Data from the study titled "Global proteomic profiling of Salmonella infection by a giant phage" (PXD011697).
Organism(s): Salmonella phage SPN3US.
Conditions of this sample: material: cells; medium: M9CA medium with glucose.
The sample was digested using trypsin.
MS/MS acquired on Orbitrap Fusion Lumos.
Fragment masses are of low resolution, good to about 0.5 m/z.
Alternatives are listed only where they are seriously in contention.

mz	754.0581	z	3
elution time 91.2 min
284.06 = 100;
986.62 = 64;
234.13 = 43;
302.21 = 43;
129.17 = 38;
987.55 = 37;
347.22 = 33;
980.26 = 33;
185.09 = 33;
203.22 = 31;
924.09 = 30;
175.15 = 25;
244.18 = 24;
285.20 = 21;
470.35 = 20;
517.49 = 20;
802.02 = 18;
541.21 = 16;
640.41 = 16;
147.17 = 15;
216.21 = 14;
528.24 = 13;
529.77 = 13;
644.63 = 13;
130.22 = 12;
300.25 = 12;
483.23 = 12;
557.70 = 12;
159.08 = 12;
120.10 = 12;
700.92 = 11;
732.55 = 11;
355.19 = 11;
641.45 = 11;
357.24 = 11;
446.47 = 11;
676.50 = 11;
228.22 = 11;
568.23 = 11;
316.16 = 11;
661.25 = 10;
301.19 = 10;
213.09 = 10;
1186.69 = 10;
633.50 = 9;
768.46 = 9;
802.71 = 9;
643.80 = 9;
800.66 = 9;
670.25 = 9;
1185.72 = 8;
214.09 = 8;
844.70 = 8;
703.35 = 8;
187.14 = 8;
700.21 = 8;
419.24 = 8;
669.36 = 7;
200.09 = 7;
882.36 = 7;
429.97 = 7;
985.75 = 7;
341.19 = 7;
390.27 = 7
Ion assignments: 120.10 immonium F; 129.17 y1-H2O; 147.17 y1; 159.08 immonium W; 175.15 a2; 185.09 b2-H2O; 203.22 b2; 216.21 y2-H2O; 234.13 y2; 284.06 b3-H2O; 302.21 b3; 347.22 y3; 446.47 y4; 517.49 y5; 557.70 y10++; 640.41 b6-H2O; 700.21 y13++; 703.35 y7; 802.02 y15++; 980.26 y18++; 986.62 y9; 987.55 y9 iso1; 1185.72 y11
Candidate: DSVINEGFNVAKPWADAVISK
How sure: very strong
Modifications: none; Molecular formula: C102H158N26O32; Calculated monoisotopic mass: 2259.1535 Da; Intensity explained: 58%; Bond coverage: 13 of 20; Observed mass: 2259.152 Da